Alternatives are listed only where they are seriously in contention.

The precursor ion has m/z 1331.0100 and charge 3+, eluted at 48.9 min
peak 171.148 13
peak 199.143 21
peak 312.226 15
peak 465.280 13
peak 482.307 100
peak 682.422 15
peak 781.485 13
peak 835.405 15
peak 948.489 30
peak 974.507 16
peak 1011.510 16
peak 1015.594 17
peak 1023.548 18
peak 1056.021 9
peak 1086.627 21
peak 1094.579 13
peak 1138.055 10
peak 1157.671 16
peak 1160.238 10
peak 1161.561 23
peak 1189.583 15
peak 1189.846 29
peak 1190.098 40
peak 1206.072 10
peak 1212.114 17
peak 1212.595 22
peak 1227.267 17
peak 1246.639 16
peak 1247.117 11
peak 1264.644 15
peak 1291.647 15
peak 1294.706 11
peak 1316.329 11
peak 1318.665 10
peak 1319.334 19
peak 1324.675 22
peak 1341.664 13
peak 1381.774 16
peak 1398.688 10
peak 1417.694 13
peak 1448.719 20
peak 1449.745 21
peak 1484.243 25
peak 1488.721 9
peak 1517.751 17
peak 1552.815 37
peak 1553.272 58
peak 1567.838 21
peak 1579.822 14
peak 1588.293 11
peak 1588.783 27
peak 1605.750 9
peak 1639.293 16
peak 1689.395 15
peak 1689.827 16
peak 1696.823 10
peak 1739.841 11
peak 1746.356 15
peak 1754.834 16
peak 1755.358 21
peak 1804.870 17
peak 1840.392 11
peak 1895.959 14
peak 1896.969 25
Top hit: VVLAETTTAHATLTGLHYYHQ[+0.9840]DWSHAAAYVTVPPLR
Reliability: 80%
Not ruled out: VVLAETTTAHATLTGLHYYHQDWSHAAAYVTVPPLR as its M+1 isotope (prob. 15%)
A deamidated peptide is hard to tell from a heavier isotope of the unmodified one.
Protein: Dihydropyrimidinase-related protein 5 (DPYSL5, Q9BPU6)
Location: 266-301
Species: Homo sapiens
Neutral mass: 3990.008 Da
Identified fragments for the leading candidate: [(171.15, "a2"), (199.14, "b2"), (312.23, "b3"), (465.28, "y4-NH3"), (482.31, "y4"), (682.42, "y6"), (781.49, "y7"), (1015.59, "y9"), (1023.55, "b10"), (1086.63, "y10"), (1094.58, "b11"), (1138.06, "y19^2+"), (1157.67, "y11"), (1212.60, "b22^2+"), (1227.27, "y33^3+"), (1291.65, "y22^2+"), (1294.71, "y12"), (1381.77, "y13"), (1398.69, "y24^2+"), (1417.69, "b25^2+"), (1488.72, "b27^2+"), (1553.27, "y27^2+"), (1567.84, "y14"), (1588.78, "y28^2+"), (1605.75, "b29^2+"), (1639.29, "y29^2+"), (1689.83, "y30^2+"), (1696.82, "b31-H2O^2+"), (1746.36, "b32-H2O^2+"), (1755.36, "b32^2+"), (1804.87, "y32^2+"), (1840.39, "y33^2+"), (1896.97, "y34^2+")]

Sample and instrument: Organism: Homo sapiens. Cleavage enzyme: trypsin. Fragmented by HCD.